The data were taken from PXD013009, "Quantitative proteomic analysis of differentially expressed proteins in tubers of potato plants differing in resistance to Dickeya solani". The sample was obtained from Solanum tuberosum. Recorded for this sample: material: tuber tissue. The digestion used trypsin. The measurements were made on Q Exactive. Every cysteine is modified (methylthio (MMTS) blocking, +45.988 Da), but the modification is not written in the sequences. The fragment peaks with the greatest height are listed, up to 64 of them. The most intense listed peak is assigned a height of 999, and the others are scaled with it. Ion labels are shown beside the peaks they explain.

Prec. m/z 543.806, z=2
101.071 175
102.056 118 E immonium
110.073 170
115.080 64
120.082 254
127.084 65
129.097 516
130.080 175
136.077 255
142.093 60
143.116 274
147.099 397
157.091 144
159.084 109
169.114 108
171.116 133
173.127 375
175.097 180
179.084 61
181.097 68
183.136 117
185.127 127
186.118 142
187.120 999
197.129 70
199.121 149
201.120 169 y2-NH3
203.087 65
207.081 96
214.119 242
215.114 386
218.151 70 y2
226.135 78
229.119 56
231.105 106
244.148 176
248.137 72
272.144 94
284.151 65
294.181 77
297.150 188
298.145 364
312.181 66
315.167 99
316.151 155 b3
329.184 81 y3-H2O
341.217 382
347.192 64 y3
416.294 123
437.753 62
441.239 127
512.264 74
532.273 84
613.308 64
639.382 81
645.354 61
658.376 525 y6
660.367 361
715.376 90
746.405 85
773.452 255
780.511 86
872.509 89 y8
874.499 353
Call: DVTIPTIEAK
How sure: fairly confident
Mods: none
Chemical formula: C48H83N11O17
Intensity explained: 12%
Backbone bonds with an ion: 5 of 9
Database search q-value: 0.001
Protein's organism: Solanum tuberosum
Precursor neutral mass: 1085.597 Da
Stretches of unproven order: D1-V2, P5-I7, A9-K10